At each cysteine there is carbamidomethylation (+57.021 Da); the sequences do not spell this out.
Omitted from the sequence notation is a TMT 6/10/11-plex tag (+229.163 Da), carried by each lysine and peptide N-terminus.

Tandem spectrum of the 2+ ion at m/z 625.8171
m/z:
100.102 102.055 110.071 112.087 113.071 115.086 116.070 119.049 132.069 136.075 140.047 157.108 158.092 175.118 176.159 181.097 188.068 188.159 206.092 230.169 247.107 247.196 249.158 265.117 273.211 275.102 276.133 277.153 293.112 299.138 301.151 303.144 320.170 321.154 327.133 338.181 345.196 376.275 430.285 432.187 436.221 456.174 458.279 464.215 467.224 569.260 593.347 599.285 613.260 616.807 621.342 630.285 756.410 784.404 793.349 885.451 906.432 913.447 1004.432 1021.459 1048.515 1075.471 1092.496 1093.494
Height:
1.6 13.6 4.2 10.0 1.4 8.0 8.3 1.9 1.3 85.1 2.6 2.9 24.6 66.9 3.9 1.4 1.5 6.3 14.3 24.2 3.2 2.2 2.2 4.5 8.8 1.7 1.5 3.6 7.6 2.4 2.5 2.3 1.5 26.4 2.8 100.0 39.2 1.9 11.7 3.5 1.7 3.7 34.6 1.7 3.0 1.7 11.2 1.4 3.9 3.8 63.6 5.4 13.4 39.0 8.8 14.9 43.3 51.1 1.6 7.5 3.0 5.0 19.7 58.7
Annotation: 175.12 (y1+), 338.18 (y2+), 467.22 (y3+), 630.29 (y4+), 793.35 (y5+), 906.43 (y6+), 345.20 (b1+), 458.28 (b2+), 621.34 (b3+), 784.40 (b4+), 913.45 (b5+), 157.11 (y1-H2O+), 158.09 (y1-NH3+), 320.17 (y2-H2O+), 321.15 (y2-NH3+), 613.26 (y4-NH3+), 430.29 (a2+), 593.35 (a3+), 756.41 (a4+), 885.45 (a5+), 616.81 (precursor-H2O++), 249.16 (int(LY-CO)), 265.12 (int(YE-CO)), 275.10 (int(YE-H2O)), 277.15 (int(LY)), 293.11 (int(YE)), 299.14 (int(YY-CO)), 327.13 (int(YY)), 456.17 (int(YYE)), 569.26 (int(LYYE)), 102.06 (immonium E), 112.09 (immonium R-NH3), 136.08 (immonium Y), 230.17 (cleaved tag)
Candidate: DLYYEYR [99%]
Molecular formula: C56[13C]4H84N11[15N]O17
Explained intensity: 80%
Cleavages seen: 6 of 6
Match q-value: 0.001
Source protein: Endothelin-converting enzyme 1 (NEMVEDRAFT_v1g172129, A7SMH5)
Precursor neutral mass: 1249.620 Da

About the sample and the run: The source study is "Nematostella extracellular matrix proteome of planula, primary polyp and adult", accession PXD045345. The origin of the sample is Nematostella vectensis. The sample: material: decellularized mesoglea (extracellular matrix). Digestion protease: trypsin. Data acquired on Q Exactive.